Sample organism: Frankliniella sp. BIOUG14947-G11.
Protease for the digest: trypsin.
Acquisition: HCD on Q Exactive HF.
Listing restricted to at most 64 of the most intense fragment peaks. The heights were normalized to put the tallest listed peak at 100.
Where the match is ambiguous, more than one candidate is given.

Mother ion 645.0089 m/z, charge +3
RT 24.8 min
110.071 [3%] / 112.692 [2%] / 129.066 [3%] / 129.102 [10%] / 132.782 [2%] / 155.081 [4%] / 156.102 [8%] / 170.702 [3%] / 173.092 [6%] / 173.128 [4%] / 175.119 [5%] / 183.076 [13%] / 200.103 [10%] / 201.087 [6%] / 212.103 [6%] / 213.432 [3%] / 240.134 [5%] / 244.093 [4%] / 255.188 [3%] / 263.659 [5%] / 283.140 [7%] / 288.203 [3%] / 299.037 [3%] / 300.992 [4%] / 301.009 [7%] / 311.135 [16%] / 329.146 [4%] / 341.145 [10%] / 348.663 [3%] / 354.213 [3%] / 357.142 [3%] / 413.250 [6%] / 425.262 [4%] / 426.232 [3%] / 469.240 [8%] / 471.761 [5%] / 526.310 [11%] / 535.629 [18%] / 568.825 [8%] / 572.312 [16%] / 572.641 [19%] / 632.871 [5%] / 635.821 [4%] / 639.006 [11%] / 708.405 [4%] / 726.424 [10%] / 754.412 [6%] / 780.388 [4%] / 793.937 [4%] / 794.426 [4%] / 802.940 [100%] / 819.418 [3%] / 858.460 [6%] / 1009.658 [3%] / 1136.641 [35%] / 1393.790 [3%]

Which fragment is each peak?
| m/z | ion |
|---|---|
| 110.071 | H immonium |
| 173.092 | a2 |
| 175.119 | y1 |
| 183.076 | b2-H2O |
| 200.103 | AQ internal |
| 201.087 | b2 |
| 212.103 | PN internal |
| 244.093 | NE internal |
| 263.659 | y4 2+ |
| 288.203 | y2 |
| 311.135 | b3-H2O |
| 329.146 | b3 |
| 341.145 | PNE internal |
| 413.250 | y6 2+ |
| 425.262 | y3 |
| 469.240 | PNEK internal |
| 526.310 | y4 |
| 535.629 | y13 3+ |
| 568.825 | y9 2+ |
| 632.871 | y10 2+ |
| 639.006 | parent-H2O 3+ |
| 726.424 | y5 |
| 754.412 | y12 2+ |
| 793.937 | y13-H2O 2+ |
| 794.426 | y13-NH3 2+ |
| 802.940 | y13 2+ |
| 858.460 | y14-NH3 2+ |
| 1136.641 | y9 |
| 1393.790 | y11 |

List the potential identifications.
EAQPNEKPDVVK[+72.0211]THLR
Match probability: 0.90